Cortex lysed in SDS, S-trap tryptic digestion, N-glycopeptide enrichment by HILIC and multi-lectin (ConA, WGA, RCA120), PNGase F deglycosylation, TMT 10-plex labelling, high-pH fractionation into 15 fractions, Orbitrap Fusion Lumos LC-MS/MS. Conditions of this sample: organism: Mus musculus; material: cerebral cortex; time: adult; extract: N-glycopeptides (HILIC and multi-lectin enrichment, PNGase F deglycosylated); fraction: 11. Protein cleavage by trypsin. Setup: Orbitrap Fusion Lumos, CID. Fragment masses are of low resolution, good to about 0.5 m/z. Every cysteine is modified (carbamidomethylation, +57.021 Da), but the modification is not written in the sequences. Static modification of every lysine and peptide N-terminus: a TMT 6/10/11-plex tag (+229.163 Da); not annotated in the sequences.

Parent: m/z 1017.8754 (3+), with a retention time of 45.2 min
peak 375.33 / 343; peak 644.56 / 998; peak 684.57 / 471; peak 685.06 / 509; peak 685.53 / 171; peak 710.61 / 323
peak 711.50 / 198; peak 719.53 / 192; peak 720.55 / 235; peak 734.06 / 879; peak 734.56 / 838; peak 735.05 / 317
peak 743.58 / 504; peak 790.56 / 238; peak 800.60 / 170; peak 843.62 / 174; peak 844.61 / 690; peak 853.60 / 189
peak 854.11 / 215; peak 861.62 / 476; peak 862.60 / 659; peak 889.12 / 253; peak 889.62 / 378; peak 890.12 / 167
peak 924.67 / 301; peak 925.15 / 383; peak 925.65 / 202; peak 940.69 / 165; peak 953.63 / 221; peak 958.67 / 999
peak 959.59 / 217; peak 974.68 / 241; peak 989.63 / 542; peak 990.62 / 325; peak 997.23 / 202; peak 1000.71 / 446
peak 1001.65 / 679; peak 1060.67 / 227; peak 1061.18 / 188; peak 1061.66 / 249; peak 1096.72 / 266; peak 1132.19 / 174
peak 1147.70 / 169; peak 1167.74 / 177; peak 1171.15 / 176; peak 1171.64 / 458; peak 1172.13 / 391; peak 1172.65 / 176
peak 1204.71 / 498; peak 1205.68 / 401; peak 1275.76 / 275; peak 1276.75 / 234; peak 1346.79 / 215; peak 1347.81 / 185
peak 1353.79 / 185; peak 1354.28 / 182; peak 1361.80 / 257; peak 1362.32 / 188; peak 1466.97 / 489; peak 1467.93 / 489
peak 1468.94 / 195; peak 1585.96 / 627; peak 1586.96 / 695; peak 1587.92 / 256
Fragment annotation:
* 719.53 = y7
* 790.56 = y8 +A
* 861.62 = y9 +A
* 989.63 = y11 +GA
* 1060.67 = y12 +A
* 1147.70 = y13 +S
* 1204.71 = y14 +G
* 1275.76 = y15 +A
* 1346.79 = y16 +A
* 1585.96 = y19 +PAA
* 844.61 = b5
* 684.57 = b12++
* 1466.97 = b13 +V
* 734.06 = b13++
* 853.60 = b16++ +PAA
* 889.12 = b17++ +A
* 924.67 = b18++ +A
* 990.62 = y11 isotope
* 1205.68 = y14 isotope
* 1276.75 = y15 isotope
* 1347.81 = y16 isotope
* 1467.93 = b13 isotope
* 1586.96 = y19 isotope
Leading candidate: TPYRPPAAGVGAVPAAAAGSAGAAASLGN[Deamidated]ATR (65%)
Observed mass: 3050.604 Da